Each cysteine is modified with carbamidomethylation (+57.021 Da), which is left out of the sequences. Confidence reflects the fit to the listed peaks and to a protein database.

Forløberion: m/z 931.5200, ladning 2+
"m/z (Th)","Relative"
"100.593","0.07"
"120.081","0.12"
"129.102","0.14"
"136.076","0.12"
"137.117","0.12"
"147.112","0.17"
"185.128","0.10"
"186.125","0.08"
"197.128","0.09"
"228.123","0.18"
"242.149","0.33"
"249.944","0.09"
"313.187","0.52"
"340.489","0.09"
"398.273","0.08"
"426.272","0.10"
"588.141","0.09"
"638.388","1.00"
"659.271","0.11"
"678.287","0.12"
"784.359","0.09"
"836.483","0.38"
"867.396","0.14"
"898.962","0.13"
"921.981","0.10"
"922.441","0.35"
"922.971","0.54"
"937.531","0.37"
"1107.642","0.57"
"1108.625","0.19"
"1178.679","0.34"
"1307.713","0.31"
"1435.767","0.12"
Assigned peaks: {"y1-H2O": 129.102, "y1": 147.112, "internal-AL": 185.128, "b2": 242.149, "b3": 313.187, "a4": 398.273, "b4": 426.272, "y6": 638.388, "y8": 836.483, "y9": 937.531, "y11": 1107.642, "y12": 1178.679, "y13": 1307.713, "y14": 1435.767}
First choice: LQALQEAGLTPTPPPSLK selected as M+1
Confidence in the match: 0.75
Other possibilities: LQALQ(deam)EAGLTPTPPPSLK (confidence 0.15)
The 1 Da shift has two readings: isotope or deamidation.
Protein match: Sorting nexin-21 (SNX21, Q969T3); Protein positions: 347-364

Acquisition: The sample material stems from Homo sapiens. Digestion protease: trypsin. Dissociation method: HCD.